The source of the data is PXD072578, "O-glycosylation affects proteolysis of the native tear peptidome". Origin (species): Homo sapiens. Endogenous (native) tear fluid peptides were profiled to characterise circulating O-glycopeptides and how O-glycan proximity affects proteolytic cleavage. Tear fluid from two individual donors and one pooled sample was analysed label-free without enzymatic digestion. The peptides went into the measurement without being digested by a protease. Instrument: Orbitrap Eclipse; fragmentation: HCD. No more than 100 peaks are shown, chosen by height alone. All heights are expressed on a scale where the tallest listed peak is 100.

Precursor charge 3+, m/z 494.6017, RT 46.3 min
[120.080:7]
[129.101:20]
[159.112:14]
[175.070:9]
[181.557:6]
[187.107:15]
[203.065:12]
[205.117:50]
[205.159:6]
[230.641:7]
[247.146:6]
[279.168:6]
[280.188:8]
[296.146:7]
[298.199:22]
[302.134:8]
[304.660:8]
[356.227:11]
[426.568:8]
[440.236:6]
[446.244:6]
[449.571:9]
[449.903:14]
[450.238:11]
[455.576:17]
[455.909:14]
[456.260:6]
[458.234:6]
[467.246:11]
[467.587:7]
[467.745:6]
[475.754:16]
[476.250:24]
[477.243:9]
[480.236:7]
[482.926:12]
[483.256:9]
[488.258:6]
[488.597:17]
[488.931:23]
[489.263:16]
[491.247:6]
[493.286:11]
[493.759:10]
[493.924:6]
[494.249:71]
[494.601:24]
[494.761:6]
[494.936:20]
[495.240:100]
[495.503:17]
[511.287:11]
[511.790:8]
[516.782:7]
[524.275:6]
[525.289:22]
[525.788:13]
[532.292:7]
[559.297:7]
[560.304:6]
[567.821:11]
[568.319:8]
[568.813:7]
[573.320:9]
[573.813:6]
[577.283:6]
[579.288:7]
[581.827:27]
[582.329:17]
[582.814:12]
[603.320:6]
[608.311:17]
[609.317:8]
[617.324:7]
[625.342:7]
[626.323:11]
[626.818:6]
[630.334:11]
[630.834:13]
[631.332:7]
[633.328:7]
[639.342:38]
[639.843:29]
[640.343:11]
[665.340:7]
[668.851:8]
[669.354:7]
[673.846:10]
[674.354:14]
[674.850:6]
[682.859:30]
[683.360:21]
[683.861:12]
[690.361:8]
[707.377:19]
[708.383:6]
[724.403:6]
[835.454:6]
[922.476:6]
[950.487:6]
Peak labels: 205.117 y2+, 639.342 b12++, 682.859 b13++, 639.843 b12++ isotope, 581.827 b11++, 494.601 prec+++, 488.931 prec-NH3+++, 525.289 b10++, 683.360 b13++ isotope, 494.936 prec+++ isotope, 707.377 b7+, 582.329 b11++ isotope, 488.597 prec-H2O+++, 608.311 b6+, 489.263 prec-NH3+++ isotope, 475.754 b9++, 187.107 y2-H2O+, 674.354 b13-H2O++ isotope, 525.788 b10++ isotope, 630.834 b12-NH3++, 203.065 internal-DS, 683.861 b13++ 2nd isotope, 356.227 b4+, 640.343 b12++ 2nd isotope, 630.334 b12-H2O++, 467.246 b9-NH3++, 673.846 b13-H2O++, 573.320 b11-NH3++, 175.070 internal-DS-CO, 302.134 y3-H2O+, 690.361 b7-NH3+, 609.317 b6+ isotope, 304.660 b6++, 631.332 b12-NH3++ isotope, 120.080 b3-H2O++, 296.146 b6-NH3++, 532.292 y5+, 950.487 b9+, 708.383 b7+ isotope, 247.146 b5++, 674.850 b13-H2O++ 2nd isotope, 467.745 b9-NH3++ isotope
Call: KGAVHDVKDVLDSV
Est. probability: 99%
Next best: n/a
Modifications: none | Mass error: -3.6 ppm | Explained intensity: 48% | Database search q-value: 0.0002 | From protein: Dermcidin (DCD, P81605) | Location: 96-109 | Species: Homo sapiens | Measured neutral mass: 1480.783 Da | Order not shown by the fragments: K1-V4, K8-D9